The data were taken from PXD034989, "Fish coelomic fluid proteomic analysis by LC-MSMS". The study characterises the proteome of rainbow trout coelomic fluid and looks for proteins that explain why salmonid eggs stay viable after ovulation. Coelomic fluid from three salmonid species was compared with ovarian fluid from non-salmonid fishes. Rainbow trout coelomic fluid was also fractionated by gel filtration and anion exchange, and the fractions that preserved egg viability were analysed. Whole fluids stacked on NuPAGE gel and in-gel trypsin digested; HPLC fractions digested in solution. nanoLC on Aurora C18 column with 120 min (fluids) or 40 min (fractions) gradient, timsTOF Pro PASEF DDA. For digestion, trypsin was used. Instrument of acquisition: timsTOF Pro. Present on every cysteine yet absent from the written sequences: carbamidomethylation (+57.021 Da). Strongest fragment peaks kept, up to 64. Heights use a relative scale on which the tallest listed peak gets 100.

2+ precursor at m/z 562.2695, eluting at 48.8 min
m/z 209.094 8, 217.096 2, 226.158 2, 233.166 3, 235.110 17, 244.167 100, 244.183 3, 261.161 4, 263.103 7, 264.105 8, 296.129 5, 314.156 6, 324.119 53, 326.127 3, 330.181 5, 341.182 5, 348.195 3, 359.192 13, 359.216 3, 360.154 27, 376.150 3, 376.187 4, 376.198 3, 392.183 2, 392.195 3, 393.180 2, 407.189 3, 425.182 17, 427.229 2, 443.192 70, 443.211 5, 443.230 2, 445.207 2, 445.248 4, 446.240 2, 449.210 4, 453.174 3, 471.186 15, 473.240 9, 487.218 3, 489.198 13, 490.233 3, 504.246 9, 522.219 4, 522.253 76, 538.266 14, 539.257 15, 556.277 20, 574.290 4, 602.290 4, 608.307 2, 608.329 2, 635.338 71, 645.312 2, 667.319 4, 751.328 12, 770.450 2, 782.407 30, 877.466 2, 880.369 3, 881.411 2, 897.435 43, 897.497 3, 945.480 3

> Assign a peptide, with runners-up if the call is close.
EPDFLYDPK - 95%

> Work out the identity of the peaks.
209.094  b2-H2O
233.166  int FL-CO
244.167  y2
261.161  int FL
263.103  int DF
324.119  b3-H2O
341.182  y3-H2O
359.192  y3
360.154  int PDF
376.150  int YDP
376.187  int DFL
392.183  int LYD
471.186  b4-H2O
473.240  int PDFL
489.198  b4
504.246  y4-H2O
522.253  y4
635.338  y5
751.328  int PDFLYD
782.407  y6
880.369  b7
897.435  y7

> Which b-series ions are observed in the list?
b4 and b7.

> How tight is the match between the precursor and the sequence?
The error is +1.0 ppm, given a calculated m/z of 562.2689.

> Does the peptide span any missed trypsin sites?
The peptide contains none.